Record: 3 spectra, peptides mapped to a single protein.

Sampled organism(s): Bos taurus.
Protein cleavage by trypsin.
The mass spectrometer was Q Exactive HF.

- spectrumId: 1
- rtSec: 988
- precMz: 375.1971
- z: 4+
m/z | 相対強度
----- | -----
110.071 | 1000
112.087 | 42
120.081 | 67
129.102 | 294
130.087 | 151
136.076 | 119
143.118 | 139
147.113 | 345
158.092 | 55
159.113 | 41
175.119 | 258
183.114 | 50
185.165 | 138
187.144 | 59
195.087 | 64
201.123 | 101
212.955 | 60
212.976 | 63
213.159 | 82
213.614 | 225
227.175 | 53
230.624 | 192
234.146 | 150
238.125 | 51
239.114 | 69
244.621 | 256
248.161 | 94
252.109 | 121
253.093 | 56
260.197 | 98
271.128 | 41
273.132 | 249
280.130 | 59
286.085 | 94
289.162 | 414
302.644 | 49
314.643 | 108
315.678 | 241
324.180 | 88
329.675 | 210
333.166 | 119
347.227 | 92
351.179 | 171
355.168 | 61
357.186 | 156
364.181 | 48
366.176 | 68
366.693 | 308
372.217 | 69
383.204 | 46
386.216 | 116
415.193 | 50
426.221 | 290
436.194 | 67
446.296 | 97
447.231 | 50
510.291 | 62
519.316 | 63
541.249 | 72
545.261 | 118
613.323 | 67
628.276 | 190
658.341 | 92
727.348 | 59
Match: HNVHGIIVSN[Deamidated]HGGR (0.99)
Fragment annotation: {"imm(H)": 110.071, "imm(R-NH3)": 112.087, "y(1)-NH3": 158.092, "y(1)": 175.119, "IV-CO internal": 185.165, "HG internal": 195.087, "IV internal": 213.159, "y(4) 2+": 213.614, "II internal": 227.175, "b(4) 2+": 244.621, "b(2)": 252.109, "N[Deamidated]H internal": 253.093, "y(5) 2+": 271.128, "b(5) 2+": 273.132, "y(3)": 289.162, "y(6) 2+": 314.643, "b(6) 2+": 329.675, "b(3)-H2O": 333.166, "b(3)": 351.179, "y(7)-H2O 2+": 355.168, "y(7) 2+": 364.181, "y(11) 3+": 383.204, "b(7) 2+": 386.216, "y(4)": 426.221, "y(5)": 541.249, "b(5)": 545.261, "y(6)": 628.276, "b(6)": 658.341, "y(7)": 727.348}

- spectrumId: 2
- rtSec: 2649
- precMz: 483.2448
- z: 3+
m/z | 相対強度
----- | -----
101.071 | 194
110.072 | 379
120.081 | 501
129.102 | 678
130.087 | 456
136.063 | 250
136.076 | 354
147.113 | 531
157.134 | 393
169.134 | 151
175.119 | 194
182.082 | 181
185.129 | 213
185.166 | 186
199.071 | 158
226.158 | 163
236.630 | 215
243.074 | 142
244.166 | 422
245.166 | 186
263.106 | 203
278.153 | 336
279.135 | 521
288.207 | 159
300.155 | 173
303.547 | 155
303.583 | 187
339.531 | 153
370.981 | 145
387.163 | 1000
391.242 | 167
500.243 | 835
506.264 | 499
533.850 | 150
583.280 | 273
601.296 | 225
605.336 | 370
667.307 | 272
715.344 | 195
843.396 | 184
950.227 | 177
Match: RN[Deamidated]DITNQVDLMK (0.98)
Fragment annotation: {"imm(Q)": 101.071, "y(1)-H2O": 129.102, "y(1)-NH3": 130.087, "y(1)": 147.113, "y(2)": 278.153, "b(3)": 387.163, "y(3)": 391.242, "b(4)": 500.243, "y(4)": 506.264, "b(5)-H2O": 583.280, "b(5)": 601.296, "y(5)": 605.336, "b(6)": 715.344, "b(7)": 843.396}

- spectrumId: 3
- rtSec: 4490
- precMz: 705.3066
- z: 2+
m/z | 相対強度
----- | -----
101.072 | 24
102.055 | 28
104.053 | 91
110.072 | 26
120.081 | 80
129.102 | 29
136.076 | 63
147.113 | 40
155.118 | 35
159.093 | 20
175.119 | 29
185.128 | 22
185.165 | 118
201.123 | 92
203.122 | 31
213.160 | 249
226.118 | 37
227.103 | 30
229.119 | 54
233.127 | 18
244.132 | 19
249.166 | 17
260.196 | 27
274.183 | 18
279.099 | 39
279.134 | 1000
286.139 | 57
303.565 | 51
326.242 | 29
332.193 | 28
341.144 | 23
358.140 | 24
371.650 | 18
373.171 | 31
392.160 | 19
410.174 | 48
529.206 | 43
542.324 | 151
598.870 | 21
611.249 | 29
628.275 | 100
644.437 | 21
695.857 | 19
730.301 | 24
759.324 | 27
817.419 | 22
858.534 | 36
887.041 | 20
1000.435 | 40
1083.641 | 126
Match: DLGSPEMGNVMPY (0.99)
Fragment annotation: {"imm(E)": 102.055, "imm(M)": 104.053, "imm(Y)": 136.076, "a(2)": 201.123, "PE internal": 227.103, "b(2)": 229.119, "y(2)": 279.134, "b(3)": 286.139, "PEM internal": 358.140, "b(4)": 373.171, "y(3)-H2O": 392.160, "y(3)": 410.174, "PEMGN internal": 529.206, "PEMGNV internal": 628.275, "b(7)": 730.301, "b(10)": 1000.435}

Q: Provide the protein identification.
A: 2-Hydroxyacid oxidase 2 (HAO2, Q3ZBW2).

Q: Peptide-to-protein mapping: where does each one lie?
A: RNDITNQVDLMK (166-177), DLGSPEMGNVMPY (183-195), HNVHGIIVSNHGGR (238-251).

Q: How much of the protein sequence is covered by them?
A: Coverage 11% (39/353 residues).